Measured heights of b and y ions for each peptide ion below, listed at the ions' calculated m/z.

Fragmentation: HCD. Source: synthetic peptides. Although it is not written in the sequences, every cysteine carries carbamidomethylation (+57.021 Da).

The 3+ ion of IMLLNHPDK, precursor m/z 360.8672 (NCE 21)
147.113 5 y1
180.100 1 y3^2
245.132 28 b2
248.629 1 y4^2
262.140 2 y2
305.651 5 y5^2
358.216 3 b3
359.193 22 y3
361.705 1 b6^2
362.193 18 y6^2
418.735 100 y7^2
467.744 1 b8^2
484.255 70 y8^2
496.251 8 y4
610.294 33 y5
723.378 43 y6
836.462 11 y7

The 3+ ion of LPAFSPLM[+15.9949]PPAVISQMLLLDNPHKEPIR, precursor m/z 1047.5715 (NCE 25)
175.119 15 y1
211.144 20 b2
282.181 13 b3
288.203 4 y2
385.256 15 y3
390.230 7 y6^2
429.250 18 b4
495.778 16 y8^2
514.298 6 y4
516.282 49 b5
726.419 11 b7
873.454 37 b8
990.548 7 y8
1105.575 14 y9
1134.630 100 y20^2
1208.148 16 y21^2
1218.659 21 y10
1264.690 7 y22^2
1313.216 67 y23^2
1314.208 56 b24^2
1331.743 8 y11
1356.732 24 y24^2
1378.729 8 b25^2
1465.785 9 y26^2
1483.798 6 b27^2

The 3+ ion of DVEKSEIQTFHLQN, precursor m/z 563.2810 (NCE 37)
133.061 100 y1
215.103 68 b2
261.119 16 y2
344.145 20 b3
344.661 3 b6^2
374.203 8 y3
472.240 16 b4
511.262 39 y4
559.272 23 b5
657.820 7 b11^2
658.331 21 y5
688.315 76 b6
714.362 3 b12^2
737.370 6 y12^2
759.378 33 y6
801.399 19 b7
887.437 8 y7
929.457 3 b8
1000.521 3 y8
1030.505 3 b9
1177.573 5 b10
1216.596 4 y10

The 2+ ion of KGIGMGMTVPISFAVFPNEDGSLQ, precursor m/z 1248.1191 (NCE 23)
147.076 10 y1
260.160 7 y2
487.270 6 b5
519.241 6 y5
776.379 5 b8
859.379 100 y8
875.448 94 b9
1006.448 62 y9
1046.516 7 b20^2
1085.585 12 b11
1105.516 8 y10
1118.542 16 b22^2
1172.617 10 b12
1175.084 19 b23^2
1176.553 11 y11
1319.685 11 b13
1390.722 6 b14
1489.791 18 b15
1620.790 5 y15
1636.859 12 b16

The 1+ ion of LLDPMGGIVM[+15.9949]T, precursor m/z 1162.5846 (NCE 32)
227.175 8 b2
267.101 47 y2
342.202 19 b3
366.169 29 y3
536.275 7 y5
570.296 9 b5
593.296 8 y6
627.317 10 b6
684.339 100 b7
797.423 65 b8
821.390 49 y8
896.491 24 b9

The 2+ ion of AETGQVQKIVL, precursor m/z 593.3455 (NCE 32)
132.102 24 y1
201.087 79 b2
231.170 52 y2
302.135 15 b3
359.156 4 b4
421.722 16 b8^2
472.349 15 y4
478.264 5 b9^2
487.215 19 b5
586.283 27 b6
600.408 14 y5
699.476 10 y6
714.342 42 b7
842.437 58 b8
884.556 8 y8
955.521 100 b9
985.604 17 y9
1054.589 14 b10

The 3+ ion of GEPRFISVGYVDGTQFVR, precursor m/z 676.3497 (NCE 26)
175.119 10 y1
187.071 5 b2
274.187 5 y2
394.208 1 b7^2
421.256 9 y3
443.743 2 b8^2
461.243 7 y8^2
472.253 7 b9^2
542.775 2 y9^2
549.314 11 y4
553.785 14 b10^2
603.319 5 b11^2
620.820 2 y11^2
650.362 9 y5
660.833 1 b12^2
700.378 11 b6
707.383 44 y6
739.867 1 b14^2
787.410 8 b7
822.410 100 y7
886.478 19 b8
920.989 7 y16^2
921.479 41 y8
943.500 36 b9
1084.542 8 y9
1106.563 32 b10
1141.564 11 y10
1205.631 3 b11

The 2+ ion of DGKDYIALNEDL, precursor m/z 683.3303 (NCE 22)
132.102 14 y1
247.129 35 y2
301.151 3 b3
376.171 14 y3
382.185 2 b7^2
416.178 8 b4
438.727 4 b8^2
490.214 48 y4
495.748 8 b9^2
560.269 20 b10^2
579.241 21 b5
603.298 28 y5
617.783 31 b11^2
674.336 64 y6
692.325 100 b6
763.362 57 b7
787.420 10 y7
876.446 86 b8
950.483 2 y8
990.489 21 b9
1119.532 29 b10
1234.559 19 b11

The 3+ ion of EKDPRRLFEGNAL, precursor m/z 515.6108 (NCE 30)
132.102 30 y1
203.139 9 y2
258.145 4 b2
373.172 39 b3
521.793 16 b8^2
586.315 2 b9^2
586.830 100 y10^2
614.825 3 b10^2
644.344 1 y11^2
671.847 61 b11^2
707.365 57 b12^2

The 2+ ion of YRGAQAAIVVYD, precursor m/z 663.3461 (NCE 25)
134.045 1 y1
297.108 74 y2
320.172 1 b2
359.685 7 b7^2
396.177 14 y3
416.227 37 b8^2
448.230 1 b4
465.761 81 b9^2
495.245 6 y4
515.296 33 b10^2
576.289 3 b5
596.827 3 b11^2
608.329 1 y5
647.326 3 b6
718.363 16 b7
750.403 1 y7
831.447 56 b8
930.516 86 b9
1029.584 100 b10

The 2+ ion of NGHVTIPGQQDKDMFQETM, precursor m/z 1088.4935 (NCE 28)
309.131 50 b3
408.199 49 b4
508.207 9 y4
509.247 47 b5
622.331 74 b6
898.923 12 b16^2
963.444 18 b17^2
1002.961 16 y17^2
1013.968 11 b18^2
1029.438 11 y8
1144.465 6 y9
1272.524 6 y10
1390.671 7 b13
1554.656 100 y13
1668.780 9 b15
1768.788 7 y15

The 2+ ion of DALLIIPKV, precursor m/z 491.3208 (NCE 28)
118.086 1 y1
187.071 30 b2
246.181 7 y2
285.205 1 y5^2
300.155 56 b3
341.747 2 y6^2
343.234 100 y3
398.289 2 y7^2
413.239 22 b4
456.318 29 y4
526.324 8 b5
569.402 43 y5
639.408 1 b6
682.486 38 y6
795.570 13 y7

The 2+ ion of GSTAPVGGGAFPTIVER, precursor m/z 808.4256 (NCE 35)
145.061 1 b2
175.119 14 y1
246.108 9 b3
304.162 5 y2
317.146 6 b4
403.230 10 y3
414.198 3 b5
513.267 1 b6
516.314 3 y4
570.288 1 b7
601.830 1 y12^2
617.362 2 y5
650.356 20 y13^2
684.331 1 b9
685.875 3 y14^2
714.414 42 y6
755.368 1 b10
861.483 21 y7
902.437 1 b11
932.520 8 y8
989.541 14 y9
1046.563 26 y10
1103.584 100 y11
1202.653 25 y12
1299.706 81 y13
1370.743 2 y14

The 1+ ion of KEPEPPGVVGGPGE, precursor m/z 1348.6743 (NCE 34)
258.145 3 b2
302.135 8 y3
355.198 7 b3
359.156 4 y4
416.178 5 y5
484.240 5 b4
515.246 8 y6
581.293 2 b5
671.336 3 y8
678.346 1 b6
735.367 2 b7
768.389 13 y9
834.436 9 b8
865.441 100 y10
933.504 8 b9
990.525 2 b10
1047.547 3 b11
1091.537 5 y12